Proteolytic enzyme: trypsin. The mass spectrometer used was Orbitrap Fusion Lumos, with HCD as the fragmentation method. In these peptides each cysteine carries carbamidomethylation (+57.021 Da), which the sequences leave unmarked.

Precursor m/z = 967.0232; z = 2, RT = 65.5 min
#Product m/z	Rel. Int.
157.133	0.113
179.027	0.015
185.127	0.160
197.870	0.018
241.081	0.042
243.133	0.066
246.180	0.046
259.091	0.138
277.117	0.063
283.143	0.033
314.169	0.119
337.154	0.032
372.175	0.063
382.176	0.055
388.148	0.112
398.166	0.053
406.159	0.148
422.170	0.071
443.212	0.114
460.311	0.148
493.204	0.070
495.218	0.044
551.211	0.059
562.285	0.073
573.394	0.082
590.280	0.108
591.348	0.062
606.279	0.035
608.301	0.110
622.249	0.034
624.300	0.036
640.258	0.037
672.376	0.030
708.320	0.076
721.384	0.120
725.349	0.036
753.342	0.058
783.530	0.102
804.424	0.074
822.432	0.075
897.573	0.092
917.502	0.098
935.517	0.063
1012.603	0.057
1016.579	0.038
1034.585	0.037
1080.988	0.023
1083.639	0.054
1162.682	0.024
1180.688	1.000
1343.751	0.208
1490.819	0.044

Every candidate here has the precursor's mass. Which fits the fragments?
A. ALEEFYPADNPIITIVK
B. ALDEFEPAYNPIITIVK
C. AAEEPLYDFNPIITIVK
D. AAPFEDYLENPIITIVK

Chosen: A (ALEEFYPADNPIITIVK). For the b and y ions, the match counts are 16 for A, 6 for B, 5 for C and 5 for D.

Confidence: 99%
Peak identities: 157.133: a2, 185.127: b2, 241.081: internal-EE-H2O, 243.133: internal-LE, 246.180: y2, 259.091: internal-EE, 277.117: internal-EF, 314.169: b3, 372.175: internal-LEE, 388.148: internal-EEF-H2O, 398.166: internal-PADN, 406.159: internal-EEF, 443.212: b4, 460.311: y4, 495.218: internal-PADNP, 562.285: a5, 573.394: y5, 590.280: b5, 608.301: internal-PADNPI, 672.376: y12++, 725.349: a6, 753.342: b6, 783.530: y7, 897.573: y8, 1012.603: y9, 1083.639: y10, 1162.682: y11-H2O, 1180.688: y11, 1343.751: y12, 1490.819: y13